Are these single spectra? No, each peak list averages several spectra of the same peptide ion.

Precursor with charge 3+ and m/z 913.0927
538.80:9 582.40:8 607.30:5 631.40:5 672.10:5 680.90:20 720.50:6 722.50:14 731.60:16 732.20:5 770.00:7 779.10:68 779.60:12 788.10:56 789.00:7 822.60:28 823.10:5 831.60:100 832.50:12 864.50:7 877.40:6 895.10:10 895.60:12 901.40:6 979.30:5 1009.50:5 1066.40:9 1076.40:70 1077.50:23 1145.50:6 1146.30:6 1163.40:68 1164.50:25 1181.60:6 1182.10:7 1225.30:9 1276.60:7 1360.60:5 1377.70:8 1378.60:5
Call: TSHYGHTGYVSAVTISPDGSLC[+57.0215]ASGGR
How sure: 0.90
Could also be: -
PTMs: carbamidomethylation on C22 | Formula: C115H177N35O41S | Bond coverage: 11 of 26 | Source protein: Small ribosomal subunit protein RACK1 (cpc2, Q10281) | Residues: 186-212 | Protein's organism: Schizosaccharomyces pombe
Explained peaks:
mz,ion
607.30,y6
720.50,y7
864.50,y9
979.30,y10
1076.40,y11
538.80,y11^2+
1163.40,y12
582.40,y12^2+
1276.60,y13
1377.70,y14
631.40,b12^2+
1360.60,b13
680.90,b13^2+
788.10,b15^2+
831.60,b16^2+
1009.50,b20^2+
1066.40,b21^2+
1181.60,b23^2+
1225.30,b24^2+
1145.50,y12-H2O
722.50,b14-H2O^2+
779.10,b15-H2O^2+
822.60,b16-H2O^2+
731.60,b14^2+ or y22^3+
1077.50,y11 isotope
1164.50,y12 isotope
1378.60,y14 isotope

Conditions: organism=Schizosaccharomyces pombe. Precursor fragmentation: CID. MS2 resolution: low (0.5 m/z tolerance).